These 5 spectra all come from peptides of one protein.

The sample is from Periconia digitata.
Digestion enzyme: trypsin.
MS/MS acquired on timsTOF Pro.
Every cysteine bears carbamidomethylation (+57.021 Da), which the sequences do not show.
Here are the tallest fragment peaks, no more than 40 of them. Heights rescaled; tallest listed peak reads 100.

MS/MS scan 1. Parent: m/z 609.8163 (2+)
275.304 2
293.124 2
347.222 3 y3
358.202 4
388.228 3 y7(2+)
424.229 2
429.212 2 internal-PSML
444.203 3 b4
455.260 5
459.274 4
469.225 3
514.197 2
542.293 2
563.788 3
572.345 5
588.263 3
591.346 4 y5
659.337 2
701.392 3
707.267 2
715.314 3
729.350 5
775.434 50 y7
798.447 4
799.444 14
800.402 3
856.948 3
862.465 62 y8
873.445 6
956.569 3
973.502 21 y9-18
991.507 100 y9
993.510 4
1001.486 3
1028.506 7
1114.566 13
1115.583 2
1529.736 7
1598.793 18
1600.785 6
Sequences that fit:
1. NIESPSMLSLK - 0.99
Probably co-isolated: LLANGDKWEPEIAAAAR (3+, m/z 608.98): 572.345 is y6 | 701.392 is y7 | 798.447 is y8 | 1598.793 is y15

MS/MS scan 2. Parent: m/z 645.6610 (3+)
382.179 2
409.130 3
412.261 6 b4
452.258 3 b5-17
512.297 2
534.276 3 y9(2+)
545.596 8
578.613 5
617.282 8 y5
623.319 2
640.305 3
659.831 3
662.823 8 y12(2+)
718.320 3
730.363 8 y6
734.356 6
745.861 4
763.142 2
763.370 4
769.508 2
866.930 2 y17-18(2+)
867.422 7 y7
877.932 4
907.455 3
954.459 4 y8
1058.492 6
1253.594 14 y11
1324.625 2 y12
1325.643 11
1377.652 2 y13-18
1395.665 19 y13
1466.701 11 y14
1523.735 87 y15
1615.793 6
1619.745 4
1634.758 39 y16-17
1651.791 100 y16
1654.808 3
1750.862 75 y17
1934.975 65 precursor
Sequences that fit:
1. ALVQGAAAADISHLPEDTR - 0.99

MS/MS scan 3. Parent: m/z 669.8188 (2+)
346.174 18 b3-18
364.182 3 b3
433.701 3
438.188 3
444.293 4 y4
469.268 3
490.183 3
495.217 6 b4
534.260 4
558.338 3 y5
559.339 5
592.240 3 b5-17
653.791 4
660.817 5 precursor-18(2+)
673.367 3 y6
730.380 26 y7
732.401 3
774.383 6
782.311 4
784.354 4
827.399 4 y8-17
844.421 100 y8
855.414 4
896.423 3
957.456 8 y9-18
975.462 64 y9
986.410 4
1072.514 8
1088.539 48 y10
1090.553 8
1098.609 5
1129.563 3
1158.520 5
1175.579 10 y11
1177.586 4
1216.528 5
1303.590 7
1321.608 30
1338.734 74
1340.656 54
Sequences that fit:
1. YSLMNGDNGIVR - 0.99

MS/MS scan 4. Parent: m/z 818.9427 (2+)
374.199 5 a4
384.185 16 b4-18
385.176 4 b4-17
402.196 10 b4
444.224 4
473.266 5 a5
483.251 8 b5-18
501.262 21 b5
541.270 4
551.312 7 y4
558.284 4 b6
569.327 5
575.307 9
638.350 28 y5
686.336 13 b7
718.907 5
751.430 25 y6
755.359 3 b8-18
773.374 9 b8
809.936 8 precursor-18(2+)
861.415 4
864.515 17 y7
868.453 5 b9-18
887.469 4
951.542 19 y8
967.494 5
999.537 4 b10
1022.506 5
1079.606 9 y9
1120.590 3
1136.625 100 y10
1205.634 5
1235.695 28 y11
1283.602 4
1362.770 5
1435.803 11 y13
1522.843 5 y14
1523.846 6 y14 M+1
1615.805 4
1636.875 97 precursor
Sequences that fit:
1. NSSLVGQSIISYLQK - 0.99

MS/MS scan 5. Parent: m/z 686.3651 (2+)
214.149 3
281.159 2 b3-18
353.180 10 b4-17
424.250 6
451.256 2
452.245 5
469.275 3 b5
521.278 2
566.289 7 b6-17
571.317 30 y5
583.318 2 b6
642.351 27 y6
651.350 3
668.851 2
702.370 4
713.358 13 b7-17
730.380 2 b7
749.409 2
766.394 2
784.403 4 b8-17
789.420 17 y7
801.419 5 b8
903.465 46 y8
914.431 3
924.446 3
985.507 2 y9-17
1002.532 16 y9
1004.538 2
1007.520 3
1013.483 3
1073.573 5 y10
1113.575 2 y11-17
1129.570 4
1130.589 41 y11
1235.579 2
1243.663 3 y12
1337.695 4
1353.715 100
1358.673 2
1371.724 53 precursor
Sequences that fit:
1. QIGAVNFAPLEGR - 0.99

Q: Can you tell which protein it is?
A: Coatomer subunit alpha (PDIGIT_LOCUS8396, A0A9W4XRX3).

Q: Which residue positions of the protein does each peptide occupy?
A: NIESPSMLSLK (361-371), YSLMNGDNGIVR (564-575), NSSLVGQSIISYLQK (630-644), QIGAVNFAPLEGR (939-951), ALVQGAAAADISHLPEDTR (1066-1084).

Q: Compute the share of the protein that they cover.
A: 70 of 1223 amino acid residues (6%).